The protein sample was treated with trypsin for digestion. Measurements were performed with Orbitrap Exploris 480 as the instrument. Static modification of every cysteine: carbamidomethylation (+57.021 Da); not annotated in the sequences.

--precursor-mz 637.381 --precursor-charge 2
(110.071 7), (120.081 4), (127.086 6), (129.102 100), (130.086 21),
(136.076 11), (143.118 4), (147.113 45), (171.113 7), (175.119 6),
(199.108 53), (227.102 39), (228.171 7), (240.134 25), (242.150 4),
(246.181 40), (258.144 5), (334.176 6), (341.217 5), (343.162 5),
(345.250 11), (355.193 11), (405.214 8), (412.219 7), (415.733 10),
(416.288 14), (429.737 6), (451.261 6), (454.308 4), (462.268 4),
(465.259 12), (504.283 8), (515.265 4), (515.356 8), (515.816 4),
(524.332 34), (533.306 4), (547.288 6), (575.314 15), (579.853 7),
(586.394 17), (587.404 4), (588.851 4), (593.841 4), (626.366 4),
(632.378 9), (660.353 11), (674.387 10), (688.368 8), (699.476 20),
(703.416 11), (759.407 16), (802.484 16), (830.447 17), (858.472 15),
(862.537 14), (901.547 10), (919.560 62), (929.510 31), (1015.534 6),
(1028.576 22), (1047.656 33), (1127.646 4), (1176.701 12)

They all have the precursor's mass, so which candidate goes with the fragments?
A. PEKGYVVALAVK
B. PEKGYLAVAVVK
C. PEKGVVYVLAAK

Candidate B: PEKGYLAVAVVK.

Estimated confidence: secure
Peak identities:
y1-H2O 129.10
y1-NH3 130.09
Y immonium 136.08
int(AV-CO) 143.12
y1 147.11
int(AV) 171.11
a2 199.11
b2 227.10
y2-H2O 228.17
int(EK-H2O) 240.13
int(AVA) 242.15
y2 246.18
int(EK) 258.14
int(GYL) 334.18
int(AVAV) 341.22
y3 345.25
int(GYLA) 405.21
b4 412.22
y4 416.29
b8++ 429.74
int(KGYL) 462.27
b9++ 465.26
y5 515.36
y10-NH3++ 515.82
y10++ 524.33
y11-H2O++ 579.85
y6 586.39
y11++ 588.85
b6 688.37
y7 699.48
b7 759.41
b8 858.47
y8 862.54
y9 919.56
b9 929.51
b10 1028.58
y10 1047.66
b11 1127.65
y11 1176.70